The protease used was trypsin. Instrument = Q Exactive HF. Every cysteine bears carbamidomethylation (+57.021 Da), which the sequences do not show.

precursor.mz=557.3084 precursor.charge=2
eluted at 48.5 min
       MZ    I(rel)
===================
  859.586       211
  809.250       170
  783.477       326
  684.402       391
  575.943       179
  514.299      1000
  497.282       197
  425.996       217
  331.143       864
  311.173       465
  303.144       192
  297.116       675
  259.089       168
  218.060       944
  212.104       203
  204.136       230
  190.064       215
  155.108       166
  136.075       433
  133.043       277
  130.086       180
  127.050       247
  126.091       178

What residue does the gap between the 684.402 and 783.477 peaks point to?
Difference 99.075, in line with valine (V) (residue mass 99.068).

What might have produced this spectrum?
CGIVGLPNVGK (almost certain)

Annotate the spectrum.
130.086 -> y1-NH3, 133.043 -> a1, 190.064 -> a2, 204.136 -> y2, 212.104 -> internal PN, 218.060 -> b2, 303.144 -> a3, 311.173 -> internal PNV, 331.143 -> b3, 514.299 -> y5, 684.402 -> y7, 783.477 -> y8

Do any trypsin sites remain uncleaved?
None were missed.

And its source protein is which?
Ribosome-binding ATPase YchF (ychF, P0ABU3, Escherichia coli), residues 5 to 15; number of other genes with the same peptide: 1.